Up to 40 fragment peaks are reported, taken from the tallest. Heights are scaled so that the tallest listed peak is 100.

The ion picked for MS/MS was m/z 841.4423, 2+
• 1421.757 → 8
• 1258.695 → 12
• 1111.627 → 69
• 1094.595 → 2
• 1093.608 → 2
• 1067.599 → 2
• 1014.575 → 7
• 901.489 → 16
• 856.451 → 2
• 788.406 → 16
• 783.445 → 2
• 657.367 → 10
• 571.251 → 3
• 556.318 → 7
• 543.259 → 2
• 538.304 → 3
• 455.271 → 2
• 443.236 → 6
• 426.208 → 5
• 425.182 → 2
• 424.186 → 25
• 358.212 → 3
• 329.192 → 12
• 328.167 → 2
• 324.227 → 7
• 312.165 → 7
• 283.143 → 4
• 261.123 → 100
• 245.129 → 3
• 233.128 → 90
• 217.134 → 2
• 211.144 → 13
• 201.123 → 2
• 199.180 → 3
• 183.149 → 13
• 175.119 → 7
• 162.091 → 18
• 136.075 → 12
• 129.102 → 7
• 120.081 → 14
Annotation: 175.119 y_1, 329.192 y_3, 443.236 y_4, 556.318 y_5, 657.367 y_6, 788.406 y_7, 901.489 y_8, 1014.575 y_9, 1111.627 y_10, 1258.695 y_11, 1421.757 y_12, 261.123 b_2, 424.186 b_3, 571.251 b_4, 312.165 y_3-NH3, 426.208 y_4-NH3, 1093.608 y_10-H2O, 1094.595 y_10-NH3, 233.128 a_2, 543.259 a_4, 183.149 int PI-CO, 211.144 int PI, 217.134 int FP-CO, 245.129 int FP, 324.227 int PII, 358.212 int FPI, 455.271 int PIIM, 120.081 imm(F), 136.075 imm(Y)
Leading candidate: [Delta:H(2)C(2)]-AYYFPIIMTLNPGR
ID confidence: 0.85
PTMs: an acetaldehyde adduct on the N-terminus; Calculated monoisotopic mass: 1680.8698 Da; Precursor error: +0.2 ppm; Explained intensity: 91%; Protein: LysM domain protein (TDE_0018, Q73RR7); Location: 92-105; Observed mass: 1680.870 Da

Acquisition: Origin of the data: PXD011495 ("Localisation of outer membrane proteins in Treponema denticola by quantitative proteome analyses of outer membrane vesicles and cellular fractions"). Sample: Treponema denticola ATCC 35405. Experimental condition: strain: ATCC 35405. Peptides were generated by digestion with trypsin. The peptides were measured on Q Exactive.